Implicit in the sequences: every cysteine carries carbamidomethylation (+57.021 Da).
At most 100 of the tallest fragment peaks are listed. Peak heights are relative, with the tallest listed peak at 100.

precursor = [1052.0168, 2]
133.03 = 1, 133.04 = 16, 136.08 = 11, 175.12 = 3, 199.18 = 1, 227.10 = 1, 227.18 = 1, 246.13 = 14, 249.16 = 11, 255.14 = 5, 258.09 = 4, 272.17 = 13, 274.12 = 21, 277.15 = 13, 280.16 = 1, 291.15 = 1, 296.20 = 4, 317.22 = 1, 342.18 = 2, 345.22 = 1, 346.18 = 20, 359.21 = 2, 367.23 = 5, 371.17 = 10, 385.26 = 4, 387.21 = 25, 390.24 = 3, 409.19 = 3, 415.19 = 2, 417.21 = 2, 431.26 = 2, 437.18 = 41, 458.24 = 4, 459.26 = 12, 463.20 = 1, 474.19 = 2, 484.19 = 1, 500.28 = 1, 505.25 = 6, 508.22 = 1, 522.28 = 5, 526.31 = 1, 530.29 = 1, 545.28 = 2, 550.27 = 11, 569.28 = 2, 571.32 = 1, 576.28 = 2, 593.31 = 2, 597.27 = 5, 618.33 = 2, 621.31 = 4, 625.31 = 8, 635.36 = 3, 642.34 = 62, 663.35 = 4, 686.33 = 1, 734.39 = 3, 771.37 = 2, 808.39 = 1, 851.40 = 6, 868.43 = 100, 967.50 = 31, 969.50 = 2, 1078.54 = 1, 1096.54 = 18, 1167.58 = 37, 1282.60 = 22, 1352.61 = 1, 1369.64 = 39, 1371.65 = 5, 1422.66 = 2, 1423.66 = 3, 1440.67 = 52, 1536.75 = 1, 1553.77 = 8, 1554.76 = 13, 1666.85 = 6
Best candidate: YLCLLASDAEVPEPCLPR
Assignment confidence: 0.99
Other candidates: none found
Molecular formula: C92H147N23O29S2
Share of listed intensity explained: 85%
Bond coverage: 16 of 17
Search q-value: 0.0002
Precursor neutral mass: 2102.019 Da
Stretches of unproven order: Y1-L2
Identified fragments: [(133.04, "imm(C(cam))"), (136.08, "imm(Y)"), (175.12, "y1"), (199.18, "internal LL-CO"), (227.10, "internal PE"), (227.18, "internal LL"), (246.13, "internal LC-CO"), (249.16, "a2"), (255.14, "y2-NH3"), (258.09, "internal PC"), (272.17, "y2"), (274.12, "internal LC"), (277.15, "b2"), (371.17, "internal PCL"), (385.26, "y3"), (387.21, "internal LCL"), (409.19, "a3"), (437.18, "b3"), (458.24, "internal CLLA"), (484.19, "internal PEPC"), (522.28, "a4"), (545.28, "y4"), (550.27, "b4"), (597.27, "internal PEPCL"), (625.31, "y5-NH3"), (635.36, "a5"), (642.34, "y5"), (663.35, "b5"), (734.39, "b6"), (771.37, "y6"), (851.40, "y7-NH3"), (868.43, "y7"), (967.50, "y8"), (1078.54, "y9-H2O"), (1096.54, "y9"), (1167.58, "y10"), (1282.60, "y11"), (1352.61, "y12-NH3"), (1369.64, "y12"), (1422.66, "y13-H2O"), (1423.66, "y13-NH3"), (1440.67, "y13"), (1553.77, "y14"), (1666.85, "y15")]

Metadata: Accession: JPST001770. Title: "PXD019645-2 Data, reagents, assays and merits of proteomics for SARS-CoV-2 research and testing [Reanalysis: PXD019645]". Proteins were proteolysed with trypsin. The experiment used Orbitrap Fusion Lumos as its mass spectrometer.